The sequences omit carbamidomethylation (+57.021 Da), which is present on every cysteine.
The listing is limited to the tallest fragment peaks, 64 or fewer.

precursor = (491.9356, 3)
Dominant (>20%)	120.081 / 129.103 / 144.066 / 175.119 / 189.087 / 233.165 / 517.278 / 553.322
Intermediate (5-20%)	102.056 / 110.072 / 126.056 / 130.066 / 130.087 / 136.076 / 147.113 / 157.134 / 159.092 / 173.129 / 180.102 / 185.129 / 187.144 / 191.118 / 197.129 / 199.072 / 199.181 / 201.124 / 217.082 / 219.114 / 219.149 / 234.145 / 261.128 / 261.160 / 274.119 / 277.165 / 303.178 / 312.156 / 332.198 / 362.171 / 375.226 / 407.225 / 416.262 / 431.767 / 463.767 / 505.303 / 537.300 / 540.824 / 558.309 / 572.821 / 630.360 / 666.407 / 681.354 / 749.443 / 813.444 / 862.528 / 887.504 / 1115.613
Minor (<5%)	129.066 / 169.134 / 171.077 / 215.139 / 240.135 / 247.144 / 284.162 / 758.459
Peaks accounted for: 175.119 -> y1 +R, 303.178 -> y2 +Q, 416.262 -> y3 +L, 553.322 -> y4 +H, 277.165 -> y4 2+, 666.407 -> y5 +I, 813.444 -> y6 +M(ox), 407.225 -> y6 2+, 463.767 -> y7 2+ +L, 537.300 -> y8 2+ +F, 572.821 -> y9 2+ +A, 217.082 -> b2 +DT, 749.443 -> y6-CH4SO, 375.226 -> y6-CH4SO 2+, 862.528 -> y7-CH4SO, 431.767 -> y7-CH4SO 2+, 505.303 -> y8-CH4SO 2+, 540.824 -> y9-CH4SO 2+, 199.072 -> b2-H2O, 312.156 -> b3-H2O, 189.087 -> a2, 157.134 -> int LA-CO, 185.129 -> int LA, 187.144 -> int TL-CO, 191.118 -> int AF-CO, 197.129 -> int TL-H2O, 215.139 -> int TL, 219.114 -> int AF, 233.165 -> int FL-CO, 261.128 -> int LM(ox), 261.160 -> int FL, 332.198 -> int LAF, 110.072 -> immonium H, 120.081 -> immonium F
What it could be:
1. DTLAFLM(ox)IHLQR, probability 0.99
Bond coverage: 10 of 11
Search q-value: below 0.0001
Protein match: Rac GTPase-activating protein 1 (RACGAP1, Q9H0H5)
Position in protein: 471-482
Order taken from the database: D1-T2

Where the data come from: Recorded for this sample: organism: Homo sapiens; hepatitis C virus; strain: Huh7.5; material: cell lysate streptavidin pull-down; extract: biotinylated proteins, streptavidin enrichment, in-gel trypsin digest. The protein sample was treated with trypsin for digestion. Fragmentation by HCD; spectra measured on Q Exactive.